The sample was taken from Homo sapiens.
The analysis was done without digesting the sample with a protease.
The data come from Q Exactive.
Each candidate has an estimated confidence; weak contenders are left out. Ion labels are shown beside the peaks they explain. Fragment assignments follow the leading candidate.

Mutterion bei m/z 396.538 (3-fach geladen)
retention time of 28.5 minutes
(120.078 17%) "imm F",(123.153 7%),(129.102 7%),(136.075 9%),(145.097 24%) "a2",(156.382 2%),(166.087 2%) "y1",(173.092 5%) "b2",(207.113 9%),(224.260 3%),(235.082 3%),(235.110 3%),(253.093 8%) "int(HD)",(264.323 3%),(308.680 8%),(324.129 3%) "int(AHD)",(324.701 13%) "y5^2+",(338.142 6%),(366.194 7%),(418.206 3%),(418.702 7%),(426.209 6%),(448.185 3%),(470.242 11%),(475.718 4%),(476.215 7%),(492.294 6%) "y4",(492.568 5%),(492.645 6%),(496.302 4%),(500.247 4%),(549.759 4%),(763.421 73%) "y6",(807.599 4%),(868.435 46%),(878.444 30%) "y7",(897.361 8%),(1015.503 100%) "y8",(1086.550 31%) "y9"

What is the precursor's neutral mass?
Take the m/z, subtract 1.00728, multiply what remains by 3, and you get 1186.592 Da.

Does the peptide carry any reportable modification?
None.

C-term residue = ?
The residue is phenylalanine (F).

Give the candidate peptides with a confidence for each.
TAHDDRGIRF
Posterior probability: 99%
Runners-up: none

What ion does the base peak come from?
The identity of the m/z 1015.503 peak is y8: the last 8 residues (HDDRGIRF), charge 1+.

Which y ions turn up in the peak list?
y1, y4, y5, y6, y7, y8 and y9.

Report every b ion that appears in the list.
b2.